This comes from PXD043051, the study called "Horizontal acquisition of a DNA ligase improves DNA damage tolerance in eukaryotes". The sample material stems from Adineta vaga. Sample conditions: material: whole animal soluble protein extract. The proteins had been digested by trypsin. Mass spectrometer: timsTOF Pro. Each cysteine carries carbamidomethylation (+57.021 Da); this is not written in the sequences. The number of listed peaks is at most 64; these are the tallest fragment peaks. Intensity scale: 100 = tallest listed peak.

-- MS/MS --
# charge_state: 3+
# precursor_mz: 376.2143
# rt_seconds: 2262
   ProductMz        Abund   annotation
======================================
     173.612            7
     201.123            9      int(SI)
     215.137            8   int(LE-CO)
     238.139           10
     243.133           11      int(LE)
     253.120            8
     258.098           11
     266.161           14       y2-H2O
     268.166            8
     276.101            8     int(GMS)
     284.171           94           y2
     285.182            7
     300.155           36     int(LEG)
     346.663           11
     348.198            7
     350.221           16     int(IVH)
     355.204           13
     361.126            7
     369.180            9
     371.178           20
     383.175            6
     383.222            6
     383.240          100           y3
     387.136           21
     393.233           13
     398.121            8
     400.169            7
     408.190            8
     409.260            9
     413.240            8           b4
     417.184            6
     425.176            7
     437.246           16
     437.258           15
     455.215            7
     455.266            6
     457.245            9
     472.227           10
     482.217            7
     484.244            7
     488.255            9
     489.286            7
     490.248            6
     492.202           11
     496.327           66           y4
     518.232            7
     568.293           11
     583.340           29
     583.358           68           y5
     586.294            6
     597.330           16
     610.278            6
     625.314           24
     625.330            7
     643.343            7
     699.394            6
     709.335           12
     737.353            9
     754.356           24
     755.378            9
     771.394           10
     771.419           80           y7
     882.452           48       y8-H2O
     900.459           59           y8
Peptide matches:
1. ILEGMSIVHK, 99%
Modifications: none; Error: -0.5 ppm; Matched intensity: 55%; Source protein: Peptidyl-prolyl cis-trans isomerase (XAT740_LOCUS11729, A0A814EQ91); Position in protein: 158-167; Order taken from the database: H9-K10